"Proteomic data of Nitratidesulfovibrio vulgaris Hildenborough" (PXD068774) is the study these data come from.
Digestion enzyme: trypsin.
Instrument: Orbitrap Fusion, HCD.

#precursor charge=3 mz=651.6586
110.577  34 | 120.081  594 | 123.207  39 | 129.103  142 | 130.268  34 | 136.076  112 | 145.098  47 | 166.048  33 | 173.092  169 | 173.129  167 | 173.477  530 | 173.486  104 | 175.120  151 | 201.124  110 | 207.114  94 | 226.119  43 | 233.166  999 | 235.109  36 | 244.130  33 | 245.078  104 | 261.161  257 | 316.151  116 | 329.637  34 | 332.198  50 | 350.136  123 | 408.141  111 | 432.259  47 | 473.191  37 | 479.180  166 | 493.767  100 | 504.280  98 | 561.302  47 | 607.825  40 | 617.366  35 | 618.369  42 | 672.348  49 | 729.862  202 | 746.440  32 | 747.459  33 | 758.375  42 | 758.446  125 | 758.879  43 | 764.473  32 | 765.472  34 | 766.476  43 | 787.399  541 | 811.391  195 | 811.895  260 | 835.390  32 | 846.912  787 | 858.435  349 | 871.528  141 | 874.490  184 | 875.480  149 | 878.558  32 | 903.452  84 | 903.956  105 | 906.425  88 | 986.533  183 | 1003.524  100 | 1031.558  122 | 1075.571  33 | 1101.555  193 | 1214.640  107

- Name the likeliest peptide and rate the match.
  FIAYDEIDKAPEEKER 0.99

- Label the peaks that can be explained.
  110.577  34 [?] | 120.081  594 [imm(F)] | 123.207  39 [?] | 129.103  142 [?] | 130.268  34 [?] | 136.076  112 [imm(Y)] | 145.098  47 [?] | 166.048  33 [?] | 173.092  169 [?] | 173.129  167 [?] | 173.477  530 [?] | 173.486  104 [?] | 175.120  151 [y(1)+] | 201.124  110 [?] | 207.114  94 [internal AY-CO] | 226.119  43 [?] | 233.166  999 [a(2)+] | 235.109  36 [internal AY] | 244.130  33 [internal DK] | 245.078  104 [internal DE] | 261.161  257 [b(2)+] | 316.151  116 [?] | 329.637  34 [?] | 332.198  50 [b(3)+] | 350.136  123 [internal AYD] | 408.141  111 [internal YDE] | 432.259  47 [y(3)+] | 473.191  37 [internal DEID] | 479.180  166 [internal AYDE] | 493.767  100 [y(8)++] | 504.280  98 [?] | 561.302  47 [y(4)+] | 607.825  40 [y(10)++] | 617.366  35 [?] | 618.369  42 [?] | 672.348  49 [y(11)++] | 729.862  202 [y(12)++] | 746.440  32 [?] | 747.459  33 [?] | 758.375  42 [?] | 758.446  125 [?] | 758.879  43 [?] | 764.473  32 [?] | 765.472  34 [?] | 766.476  43 [?] | 787.399  541 [y(6)+] | 811.391  195 [y(13)++] | 811.895  260 [y(13)++ 13C] | 835.390  32 [?] | 846.912  787 [y(14)++] | 858.435  349 [y(7)+] | 871.528  141 [?] | 874.490  184 [?] | 875.480  149 [?] | 878.558  32 [?] | 903.452  84 [y(15)++] | 903.956  105 [y(15)++ 13C] | 906.425  88 [?] | 986.533  183 [y(8)+] | 1003.524  100 [?] | 1031.558  122 [?] | 1075.571  33 [?] | 1101.555  193 [y(9)+] | 1214.640  107 [y(10)+]

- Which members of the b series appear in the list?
  b2 and b3.

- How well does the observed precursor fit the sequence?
  Error +0.6 ppm vs. calculated m/z 651.6582.

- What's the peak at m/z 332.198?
  The signal at m/z 332.198 is annotated b(3)+: the first 3 residues (FIA), charge 1+.